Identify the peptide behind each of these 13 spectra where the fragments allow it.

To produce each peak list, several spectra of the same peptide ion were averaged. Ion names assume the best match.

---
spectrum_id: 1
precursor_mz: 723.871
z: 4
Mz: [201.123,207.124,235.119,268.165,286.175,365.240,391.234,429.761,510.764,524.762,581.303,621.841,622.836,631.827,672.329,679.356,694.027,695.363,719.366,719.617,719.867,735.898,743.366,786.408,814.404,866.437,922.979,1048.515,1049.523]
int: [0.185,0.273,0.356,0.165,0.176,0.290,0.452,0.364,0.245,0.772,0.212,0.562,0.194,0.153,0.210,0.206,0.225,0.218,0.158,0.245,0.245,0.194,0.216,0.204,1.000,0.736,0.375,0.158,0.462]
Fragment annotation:
| m/z | ion |
|---|---|
| 814.404 | b8 |
| 524.762 | b10++ |
| 866.437 | y15++ |
| 621.841 | y11++ |
| 922.979 | y16++ |
| 429.761 | y7++ |
| 235.119 | PH internal |
| 365.240 | y6++ |
| 207.124 | PH-CO internal |
| 719.867 | p-NH3++++ isotope |
| 719.617 | p-NH3++++ |
| 743.366 | b7 |
| 581.303 | b11++ |
| 672.329 | b6 |
| 679.356 | y12++ |
| 786.408 | a8 |
| 735.898 | y13++ |
| 286.175 | TIA internal |
| 268.165 | TIA-H2O internal |
| 1048.515 | b10 |
| 719.366 | p-H2O++++ |
| 631.827 | b12++ |
Likeliest peptide: DRTGLEAAPHLTC(cam)IDATPDELRTIAR
Certainty: fairly high
Modified residues: carbamidomethylation on C13
Chemical formula: C121H202N38O42S
Organism: Escherichia coli

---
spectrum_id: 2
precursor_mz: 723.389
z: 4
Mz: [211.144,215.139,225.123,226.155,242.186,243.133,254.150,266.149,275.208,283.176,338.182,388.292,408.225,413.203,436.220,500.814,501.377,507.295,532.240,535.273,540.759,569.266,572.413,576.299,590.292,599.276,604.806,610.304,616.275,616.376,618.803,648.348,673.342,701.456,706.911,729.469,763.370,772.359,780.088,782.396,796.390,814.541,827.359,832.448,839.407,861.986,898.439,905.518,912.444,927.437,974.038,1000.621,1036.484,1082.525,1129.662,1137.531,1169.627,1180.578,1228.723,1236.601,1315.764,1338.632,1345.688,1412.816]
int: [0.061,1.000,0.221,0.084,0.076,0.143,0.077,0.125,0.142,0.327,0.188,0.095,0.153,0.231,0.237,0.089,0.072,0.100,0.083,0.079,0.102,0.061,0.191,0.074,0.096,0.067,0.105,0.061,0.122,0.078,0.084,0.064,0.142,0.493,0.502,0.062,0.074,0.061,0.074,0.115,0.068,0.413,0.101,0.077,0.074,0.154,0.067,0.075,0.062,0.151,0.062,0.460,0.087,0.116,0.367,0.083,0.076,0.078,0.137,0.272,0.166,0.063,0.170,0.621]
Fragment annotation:
| m/z | ion |
|---|---|
| 215.139 | a2 |
| 1412.816 | y12 |
| 706.911 | y12++ |
| 701.456 | y6 |
| 1000.621 | y8 |
| 814.541 | y7 |
| 1129.662 | y9 |
| 436.220 | b5-H2O |
| 413.203 | PSVE internal |
| 225.123 | b2-H2O |
| 572.413 | y5 |
| 338.182 | IHS internal |
| 1315.764 | y11 |
| 861.986 | y15++ |
| 408.225 | PNVP internal |
| 243.133 | b2 |
| 275.208 | y2 |
| 1228.723 | y10 |
| 388.292 | y3 |
| 500.814 | y8++ |
| 532.240 | PGVYD internal |
| 254.150 | PGV internal |
| 242.186 | LK internal |
| 1169.627 | y20++ |
| 905.518 | y16++ |
| 780.088 | y20+++ |
| 501.377 | y4 |
| 599.276 | PSVEW internal |
| 974.038 | y17++ |
Likeliest peptide: EIGPGVYDIHSPNVPSVEWIEALLKK
Certainty: high
Modified residues: none
Chemical formula: C134H208N32O39
Organism: Escherichia coli

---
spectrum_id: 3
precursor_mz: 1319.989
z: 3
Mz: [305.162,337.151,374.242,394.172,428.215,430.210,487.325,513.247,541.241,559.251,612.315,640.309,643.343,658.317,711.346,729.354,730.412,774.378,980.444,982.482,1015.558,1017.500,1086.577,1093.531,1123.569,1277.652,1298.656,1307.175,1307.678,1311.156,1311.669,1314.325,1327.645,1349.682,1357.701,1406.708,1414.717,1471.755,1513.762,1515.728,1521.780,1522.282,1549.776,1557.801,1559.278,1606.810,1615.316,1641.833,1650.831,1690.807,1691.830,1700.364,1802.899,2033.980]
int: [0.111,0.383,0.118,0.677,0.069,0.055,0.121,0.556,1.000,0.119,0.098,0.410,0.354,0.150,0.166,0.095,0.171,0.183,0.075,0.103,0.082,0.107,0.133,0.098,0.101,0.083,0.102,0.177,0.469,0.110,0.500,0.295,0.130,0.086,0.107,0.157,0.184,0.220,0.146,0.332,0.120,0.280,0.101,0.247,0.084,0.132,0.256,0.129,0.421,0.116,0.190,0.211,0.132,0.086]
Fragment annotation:
| m/z | ion |
|---|---|
| 541.241 | b5-H2O |
| 394.172 | b4-H2O |
| 1307.678 | y24++ |
| 1650.831 | y31++ |
| 640.309 | b6-H2O |
| 337.151 | b3-H2O |
| 1314.325 | p-NH3+++ |
| 1522.282 | y28++ |
| 1615.316 | y30++ |
| 1557.801 | y29++ |
| 1471.755 | y27++ |
| 1700.364 | y32++ |
| 1691.830 | y32-NH3++ |
| 730.412 | y6 |
| 711.346 | b7-H2O |
| 1406.708 | y12-H2O |
| 658.317 | b6 |
| 1606.810 | y30-NH3++ |
| 1327.645 | b13-NH3 |
| 1641.833 | y31-H2O++ |
| 487.325 | y4 |
| 559.251 | b5 |
| 374.242 | y3 |
| 1690.807 | y14 |
| 1017.500 | y18++ |
| 1298.656 | y24-H2O++ |
| 1123.569 | y20++ |
| 729.354 | b7 |
| 1349.682 | y25-NH3++ |
| 2033.980 | y18 |
| 428.215 | AINE internal |
| 430.210 | PQGF internal |
Likeliest peptide: EPQGFVADATINTPN(deam)GVLVASGKHEDMYTAINELINK
Certainty: low
Alternatives: EPQGFVADATIN(deam)TPNGVLVASGKHEDMYTAINELINK, low
The doubt is over which residue is modified.
Organism: Escherichia coli

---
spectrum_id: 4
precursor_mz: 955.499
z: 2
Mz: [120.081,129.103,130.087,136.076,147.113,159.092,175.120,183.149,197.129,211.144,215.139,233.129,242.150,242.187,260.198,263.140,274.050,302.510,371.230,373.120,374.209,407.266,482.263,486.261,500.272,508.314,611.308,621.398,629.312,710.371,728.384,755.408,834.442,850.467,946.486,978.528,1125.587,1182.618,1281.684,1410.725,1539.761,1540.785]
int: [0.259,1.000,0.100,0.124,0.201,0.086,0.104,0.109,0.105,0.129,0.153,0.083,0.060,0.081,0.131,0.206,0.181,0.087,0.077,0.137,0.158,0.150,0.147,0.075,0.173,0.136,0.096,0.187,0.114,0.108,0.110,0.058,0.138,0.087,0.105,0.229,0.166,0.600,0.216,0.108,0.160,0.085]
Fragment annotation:
| m/z | ion |
|---|---|
| 129.103 | y1-H2O |
| 1182.618 | y11 |
| 120.081 | F immonium |
| 978.528 | y9 |
| 1281.684 | y12 |
| 147.113 | y1 |
| 621.398 | y5 |
| 500.272 | b4 |
| 1125.587 | y10 |
| 1539.761 | y14 |
| 215.139 | a2 |
| 407.266 | y3 |
| 482.263 | b4-H2O |
| 834.442 | y15++ |
| 508.314 | y4 |
| 260.198 | y2 |
| 629.312 | b5 |
| 728.384 | b6 |
| 710.371 | b6-H2O |
| 1410.725 | y13 |
| 946.486 | p-H2O++ |
| 130.087 | y1-NH3 |
| 611.308 | b5-H2O |
| 850.467 | y7 |
| 1540.785 | y14 isotope |
| 242.187 | y2-H2O |
| 371.230 | b3 |
| 486.261 | KEEV internal |
Likeliest peptide: ELKEEVGFGANDLTFLK
Certainty: high
Modified residues: none
Chemical formula: C87H136N20O28
Organism: Escherichia coli

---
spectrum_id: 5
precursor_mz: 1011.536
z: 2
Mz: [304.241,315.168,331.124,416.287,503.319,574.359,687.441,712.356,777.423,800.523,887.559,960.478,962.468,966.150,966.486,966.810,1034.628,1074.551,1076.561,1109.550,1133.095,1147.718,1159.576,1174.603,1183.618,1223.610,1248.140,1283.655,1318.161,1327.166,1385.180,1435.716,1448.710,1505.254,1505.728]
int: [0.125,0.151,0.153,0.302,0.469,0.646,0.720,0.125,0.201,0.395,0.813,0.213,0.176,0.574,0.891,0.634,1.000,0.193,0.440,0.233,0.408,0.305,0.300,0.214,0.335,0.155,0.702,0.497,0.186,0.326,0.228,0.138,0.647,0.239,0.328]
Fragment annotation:
| m/z | ion |
|---|---|
| 1034.628 | y10 |
| 887.559 | y9 |
| 687.441 | y7 |
| 1448.710 | b13 |
| 574.359 | y6 |
| 503.319 | y5 |
| 800.523 | y8 |
| 1147.718 | y11 |
| 416.287 | y4 |
| 315.168 | ASGV internal |
Likeliest peptide: ELTEASN(deam)ELFSLIASGVIK
Certainty: fairly high
Modified residues: deamidation on N7
Chemical formula: C90H148N20O32
Organism: Escherichia coli

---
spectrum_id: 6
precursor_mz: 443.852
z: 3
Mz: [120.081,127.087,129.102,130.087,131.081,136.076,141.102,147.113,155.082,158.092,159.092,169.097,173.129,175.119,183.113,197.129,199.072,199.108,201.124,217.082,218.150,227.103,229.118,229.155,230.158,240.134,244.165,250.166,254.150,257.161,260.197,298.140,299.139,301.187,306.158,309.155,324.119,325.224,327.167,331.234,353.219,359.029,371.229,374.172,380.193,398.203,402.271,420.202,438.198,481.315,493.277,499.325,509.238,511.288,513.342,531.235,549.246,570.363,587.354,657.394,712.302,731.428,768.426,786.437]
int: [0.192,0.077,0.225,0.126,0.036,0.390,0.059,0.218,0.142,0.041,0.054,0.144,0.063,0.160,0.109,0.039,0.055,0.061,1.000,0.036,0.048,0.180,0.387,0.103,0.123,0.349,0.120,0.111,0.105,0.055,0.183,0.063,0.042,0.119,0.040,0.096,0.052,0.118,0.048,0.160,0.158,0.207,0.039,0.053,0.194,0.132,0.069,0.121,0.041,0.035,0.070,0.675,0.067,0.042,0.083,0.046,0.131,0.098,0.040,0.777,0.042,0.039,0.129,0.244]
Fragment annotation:
| m/z | ion |
|---|---|
| 136.076 | Y immonium |
| 120.081 | F immonium |
| 175.119 | y1 |
| 549.246 | y4 |
| 420.202 | y3 |
| 324.119 | b3-H2O |
| 531.235 | y4-H2O |
| 712.302 | y5 |
| 158.092 | y1-NH3 |
| 306.158 | y2 |
| 217.082 | a2 |
Likeliest peptide: EDPEFYENMR
Certainty: fairly high
Modified residues: none
Chemical formula: C57H80N14O21S
Organism: Escherichia coli

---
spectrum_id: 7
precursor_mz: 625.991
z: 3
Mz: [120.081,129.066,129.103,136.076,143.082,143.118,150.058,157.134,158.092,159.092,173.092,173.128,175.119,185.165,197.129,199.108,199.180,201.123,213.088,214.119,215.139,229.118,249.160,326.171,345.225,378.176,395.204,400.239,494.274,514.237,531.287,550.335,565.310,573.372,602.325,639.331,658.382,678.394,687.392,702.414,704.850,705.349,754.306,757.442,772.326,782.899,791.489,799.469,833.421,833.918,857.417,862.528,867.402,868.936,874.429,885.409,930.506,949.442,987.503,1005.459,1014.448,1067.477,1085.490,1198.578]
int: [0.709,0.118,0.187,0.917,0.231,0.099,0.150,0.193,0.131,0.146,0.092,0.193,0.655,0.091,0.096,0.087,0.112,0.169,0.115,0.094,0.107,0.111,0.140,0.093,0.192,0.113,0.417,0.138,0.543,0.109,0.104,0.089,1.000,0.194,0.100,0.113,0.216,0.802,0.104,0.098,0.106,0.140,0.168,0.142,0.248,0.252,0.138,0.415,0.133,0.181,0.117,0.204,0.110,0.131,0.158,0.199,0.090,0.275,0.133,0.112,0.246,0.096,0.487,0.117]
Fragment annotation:
| m/z | ion |
|---|---|
| 565.310 | y5 |
| 136.076 | Y immonium |
| 678.394 | y6 |
| 175.119 | y1 |
| 494.274 | y4 |
| 1085.490 | b9 |
| 395.204 | y3 |
| 772.326 | b6 |
| 1014.448 | b8 |
| 885.409 | b7 |
| 201.123 | ID-CO internal |
| 158.092 | y1-NH3 |
| 1198.578 | b10 |
| 857.417 | a7 |
| 378.176 | y3-NH3 |
| 229.118 | ID internal |
| 867.402 | b7-H2O |
| 215.139 | a2 |
| 1067.477 | b9-H2O |
Likeliest peptide: EIDHYNLEAILAVGYR
Certainty: high
Modified residues: none
Chemical formula: C85H130N22O26

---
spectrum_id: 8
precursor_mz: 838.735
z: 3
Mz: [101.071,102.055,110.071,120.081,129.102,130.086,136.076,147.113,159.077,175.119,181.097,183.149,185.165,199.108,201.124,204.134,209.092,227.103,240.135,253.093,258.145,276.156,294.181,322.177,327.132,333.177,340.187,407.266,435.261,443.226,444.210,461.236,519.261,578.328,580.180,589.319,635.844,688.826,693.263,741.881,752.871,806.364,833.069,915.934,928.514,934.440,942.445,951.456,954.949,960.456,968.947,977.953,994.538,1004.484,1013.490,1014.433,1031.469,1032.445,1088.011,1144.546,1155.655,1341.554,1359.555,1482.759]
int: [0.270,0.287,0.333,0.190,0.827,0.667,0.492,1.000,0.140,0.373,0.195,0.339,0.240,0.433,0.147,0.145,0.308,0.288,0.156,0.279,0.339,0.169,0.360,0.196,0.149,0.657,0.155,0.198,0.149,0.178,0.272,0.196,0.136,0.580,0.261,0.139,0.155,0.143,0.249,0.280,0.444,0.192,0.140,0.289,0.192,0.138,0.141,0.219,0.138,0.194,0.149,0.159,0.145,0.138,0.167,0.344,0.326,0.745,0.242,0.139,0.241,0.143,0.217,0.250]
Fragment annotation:
| m/z | ion |
|---|---|
| 147.113 | y1 |
| 129.102 | y1-H2O |
| 1032.445 | b9 |
| 130.086 | y1-NH3 |
| 333.177 | y3 |
| 578.328 | y11++ |
| 199.108 | a2 |
| 1014.433 | b9-H2O |
| 258.145 | y2-H2O |
| 1031.469 | y19++ |
| 209.092 | b2-H2O |
| 915.934 | y17++ |
| 227.103 | b2 |
| 102.055 | a1 |
| 741.881 | y14++ |
| 444.210 | y4-NH3 |
| 101.071 | Q immonium |
| 1482.759 | y14 |
| 1088.011 | y20++ |
| 1155.655 | y11 |
| 951.456 | y18++ |
| 1359.555 | b12 |
| 322.177 | b3-H2O |
| 461.236 | y4 |
| 928.514 | y9 |
| 443.226 | y4-H2O |
| 276.156 | y2 |
| 977.953 | b18++ |
| 635.844 | y12++ |
| 340.187 | b3 |
| 435.261 | b4-H2O |
| 968.947 | b18-H2O++ |
| 201.124 | LS internal |
| 1341.554 | b12-H2O |
| 159.077 | SA internal |
| 833.069 | p-NH3+++ |
| 1144.546 | y21++ |
Likeliest peptide: EPILC(cam)APNDPDDARPLSAVQGEK + a sodium ion in place of a proton (+21.982 Da) (site open)
Certainty: medium
Alternatives: EPIIC(cam)APNDPDDARPLSAVQGEK + a sodium ion in place of a proton (+21.982 Da) (site open), very low

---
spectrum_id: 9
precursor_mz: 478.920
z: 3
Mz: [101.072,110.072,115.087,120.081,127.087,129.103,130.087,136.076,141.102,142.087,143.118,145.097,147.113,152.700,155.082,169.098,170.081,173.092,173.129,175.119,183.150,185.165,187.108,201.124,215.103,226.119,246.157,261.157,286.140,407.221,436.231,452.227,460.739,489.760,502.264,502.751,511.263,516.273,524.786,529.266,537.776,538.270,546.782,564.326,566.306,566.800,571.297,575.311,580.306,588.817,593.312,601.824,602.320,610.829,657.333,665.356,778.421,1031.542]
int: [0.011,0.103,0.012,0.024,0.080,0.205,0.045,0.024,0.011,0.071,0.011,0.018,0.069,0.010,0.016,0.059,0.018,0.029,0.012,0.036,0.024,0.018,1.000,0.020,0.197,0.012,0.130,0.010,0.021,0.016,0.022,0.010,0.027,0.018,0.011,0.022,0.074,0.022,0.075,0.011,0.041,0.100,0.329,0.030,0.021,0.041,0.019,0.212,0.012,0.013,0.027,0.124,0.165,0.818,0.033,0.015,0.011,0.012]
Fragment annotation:
| m/z | ion |
|---|---|
| 187.108 | a2 |
| 610.829 | y11++ |
| 575.311 | y10++ |
| 129.103 | y1-H2O |
| 215.103 | b2 |
| 602.320 | y11-NH3++ |
| 601.824 | y11-H2O++ |
| 524.786 | y9++ |
| 147.113 | y1 |
| 130.087 | y1-NH3 |
| 566.800 | y10-NH3++ |
| 657.333 | b7 |
| 564.326 | y4 |
| 173.092 | AT internal |
| 120.081 | F immonium |
| 516.273 | y9-NH3++ |
| 286.140 | b3 |
| 566.306 | y10-H2O++ |
| 145.097 | AT-CO internal |
| 155.082 | AT-H2O internal |
| 1031.542 | y9-NH3 |
| 778.421 | y6 |
| 261.157 | y2 |
Likeliest peptide: DVATGGRVDRFNK
Certainty: high
Modified residues: none
Chemical formula: C60H99N21O20
Organism: Escherichia coli

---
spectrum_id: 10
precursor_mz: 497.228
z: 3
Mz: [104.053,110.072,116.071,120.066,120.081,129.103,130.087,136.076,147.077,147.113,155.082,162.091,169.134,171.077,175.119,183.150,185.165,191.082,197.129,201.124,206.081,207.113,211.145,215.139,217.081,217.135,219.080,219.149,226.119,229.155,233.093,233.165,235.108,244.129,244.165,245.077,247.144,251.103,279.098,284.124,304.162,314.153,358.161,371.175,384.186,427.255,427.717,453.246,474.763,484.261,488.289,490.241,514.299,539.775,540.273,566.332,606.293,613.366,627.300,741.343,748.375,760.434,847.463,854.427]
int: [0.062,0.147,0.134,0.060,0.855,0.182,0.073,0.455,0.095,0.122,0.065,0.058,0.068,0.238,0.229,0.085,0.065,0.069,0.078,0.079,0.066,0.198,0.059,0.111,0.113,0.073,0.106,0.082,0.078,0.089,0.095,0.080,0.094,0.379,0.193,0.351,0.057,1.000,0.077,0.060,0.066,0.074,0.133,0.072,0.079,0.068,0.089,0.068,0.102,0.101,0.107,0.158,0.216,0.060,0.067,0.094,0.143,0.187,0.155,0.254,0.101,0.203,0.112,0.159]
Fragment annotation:
| m/z | ion |
|---|---|
| 251.103 | a2 |
| 136.076 | Y immonium |
| 741.343 | y5 |
| 175.119 | y1 |
| 854.427 | y6 |
| 490.241 | y3 |
| 627.300 | y4 |
| 110.072 | H immonium |
| 606.293 | y9++ |
| 358.161 | DEL internal |
| 484.261 | y7++ |
| 427.717 | y6++ |
| 279.098 | b2 |
| 314.153 | y4++ |
| 371.175 | y5++ |
| 540.273 | y8-NH3++ |
| 304.162 | y2 |
| 539.775 | y8-H2O++ |
Likeliest peptide: DYDELLNHWER
Certainty: high
Modified residues: none
Chemical formula: C66H92N18O22

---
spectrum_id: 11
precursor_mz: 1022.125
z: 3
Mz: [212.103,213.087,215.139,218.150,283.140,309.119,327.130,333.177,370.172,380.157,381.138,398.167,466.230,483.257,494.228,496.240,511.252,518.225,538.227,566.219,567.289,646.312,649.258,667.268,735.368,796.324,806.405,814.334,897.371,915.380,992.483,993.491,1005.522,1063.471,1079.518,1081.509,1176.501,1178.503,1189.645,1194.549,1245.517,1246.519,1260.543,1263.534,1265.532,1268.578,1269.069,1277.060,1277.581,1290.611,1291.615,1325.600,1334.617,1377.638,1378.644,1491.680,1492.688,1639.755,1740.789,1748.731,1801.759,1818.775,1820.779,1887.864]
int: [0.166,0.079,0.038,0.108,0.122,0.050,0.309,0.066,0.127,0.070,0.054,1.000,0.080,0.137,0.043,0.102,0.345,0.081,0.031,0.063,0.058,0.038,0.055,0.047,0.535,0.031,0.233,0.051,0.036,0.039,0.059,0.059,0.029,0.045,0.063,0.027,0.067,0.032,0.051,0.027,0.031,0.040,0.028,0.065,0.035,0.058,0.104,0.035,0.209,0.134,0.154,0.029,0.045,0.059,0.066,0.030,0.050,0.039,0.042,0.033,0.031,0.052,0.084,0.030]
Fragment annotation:
| m/z | ion |
|---|---|
| 398.167 | b4 |
| 735.368 | y7 |
| 511.252 | b5 |
| 327.130 | b3 |
| 806.405 | y8 |
| 1277.581 | y23++ |
| 212.103 | PN internal |
| 1291.615 | y12 |
| 483.257 | a5 |
| 370.172 | a4 |
| 283.140 | PNA internal |
| 218.150 | y2 |
| 1269.069 | y23-NH3++ |
| 496.240 | y4 |
| 518.225 | PAAYD internal |
| 213.087 | b2 |
| 380.157 | b4-H2O |
| 333.177 | y3 |
| 1378.644 | y13 |
| 566.219 | PSDEH internal |
| 1079.518 | y10 |
| 992.483 | y9 |
| 993.491 | y9 isotope |
| 1268.578 | y23-H2O++ |
| 567.289 | y5 |
| 381.138 | b4-NH3 |
| 309.119 | b3-H2O |
| 1492.688 | y14 |
| 667.268 | PSDEHT internal |
| 1063.471 | y19++ |
| 494.228 | b5-NH3 |
| 1740.789 | y16 |
| 1639.755 | y15 |
| 646.312 | y12++ |
| 1887.864 | y17 |
| 1325.600 | y24-NH3++ |
| 1194.549 | y11 |
Likeliest peptide: DPNAIPSDEHTFTFNSPN(deam)SWAPAAYDAK
Certainty: fairly high
Alternatives: DPNAIPSDEHTFTFN(deam)SPNSWAPAAYDAK, very low
The doubt is over which residue is modified.
Modified residues: deamidation on N18
Chemical formula: C137H190N34O47
Organism: Escherichia coli

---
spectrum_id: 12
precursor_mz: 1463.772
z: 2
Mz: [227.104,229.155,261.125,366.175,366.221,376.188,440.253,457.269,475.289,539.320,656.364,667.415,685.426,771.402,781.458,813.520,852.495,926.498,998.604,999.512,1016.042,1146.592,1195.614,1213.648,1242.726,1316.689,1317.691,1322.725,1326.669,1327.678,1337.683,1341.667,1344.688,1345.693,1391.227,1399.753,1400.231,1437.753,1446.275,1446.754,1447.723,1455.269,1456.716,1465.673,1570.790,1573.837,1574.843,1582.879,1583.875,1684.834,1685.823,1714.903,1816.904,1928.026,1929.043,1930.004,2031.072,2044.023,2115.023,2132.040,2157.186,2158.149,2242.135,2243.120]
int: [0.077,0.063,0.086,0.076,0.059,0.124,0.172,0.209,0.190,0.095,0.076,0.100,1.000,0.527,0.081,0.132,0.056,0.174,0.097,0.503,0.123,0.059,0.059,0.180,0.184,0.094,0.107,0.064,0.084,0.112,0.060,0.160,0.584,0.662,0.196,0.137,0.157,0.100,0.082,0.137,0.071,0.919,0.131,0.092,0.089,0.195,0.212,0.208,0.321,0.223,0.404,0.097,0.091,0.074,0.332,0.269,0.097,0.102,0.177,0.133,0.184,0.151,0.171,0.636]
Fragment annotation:
| m/z | ion |
|---|---|
| 685.426 | y7 |
| 1455.269 | p-NH3++ |
| 1345.693 | b12 isotope |
| 1344.688 | b12 |
| 771.402 | b7 |
| 999.512 | b9 |
| 1685.823 | b15 isotope |
| 1583.875 | y15 isotope |
| 1684.834 | b15 |
| 1582.879 | y15 |
| 475.289 | y5 |
| 1242.726 | y12 |
| 1213.648 | b11 |
| 440.253 | PISAA internal |
| 2242.135 | b20 |
| 813.520 | y8 |
| 1327.678 | b12-H2O isotope |
| 1317.691 | a12 isotope |
| 667.415 | y7-H2O |
| 998.604 | y10 |
| 539.320 | PISAAV internal |
| 1316.689 | a12 |
| 1326.669 | b12-H2O |
| 1928.026 | y18 |
| 229.155 | y2-NH3 |
Likeliest peptide: ERLSLGDLDTLMPQDMINAKPISAAVK
Certainty: fairly high
Modified residues: none
Chemical formula: C126H216N34O41S2
Organism: Escherichia coli

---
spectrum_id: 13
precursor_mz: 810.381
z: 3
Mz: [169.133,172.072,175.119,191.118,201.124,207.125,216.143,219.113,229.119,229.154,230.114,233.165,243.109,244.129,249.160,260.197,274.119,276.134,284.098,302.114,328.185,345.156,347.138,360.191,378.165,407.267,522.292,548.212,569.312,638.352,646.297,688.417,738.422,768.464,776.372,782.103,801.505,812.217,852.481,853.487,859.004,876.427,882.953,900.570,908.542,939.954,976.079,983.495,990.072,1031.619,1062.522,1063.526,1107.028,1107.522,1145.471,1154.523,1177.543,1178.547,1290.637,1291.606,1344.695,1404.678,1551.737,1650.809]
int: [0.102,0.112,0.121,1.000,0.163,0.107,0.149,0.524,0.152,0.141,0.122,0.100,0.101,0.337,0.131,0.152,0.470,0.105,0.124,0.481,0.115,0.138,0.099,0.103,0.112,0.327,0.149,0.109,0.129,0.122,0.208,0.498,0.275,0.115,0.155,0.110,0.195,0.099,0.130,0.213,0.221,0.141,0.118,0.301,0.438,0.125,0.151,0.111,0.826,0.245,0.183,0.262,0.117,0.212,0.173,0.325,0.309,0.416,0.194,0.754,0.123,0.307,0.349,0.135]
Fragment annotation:
| m/z | ion |
|---|---|
| 302.114 | b2 |
| 274.119 | a2 |
| 1178.547 | y12 isotope |
| 1177.543 | y12 |
| 1290.637 | y13 |
| 1062.522 | y11 |
| 284.098 | b2-H2O |
| 548.212 | b4-H2O |
Likeliest peptide: DWYTLMN(deam)TIIN(deam)GSASEADAARK
Certainty: low

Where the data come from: This one is from Escherichia coli. Frag. method: HCD.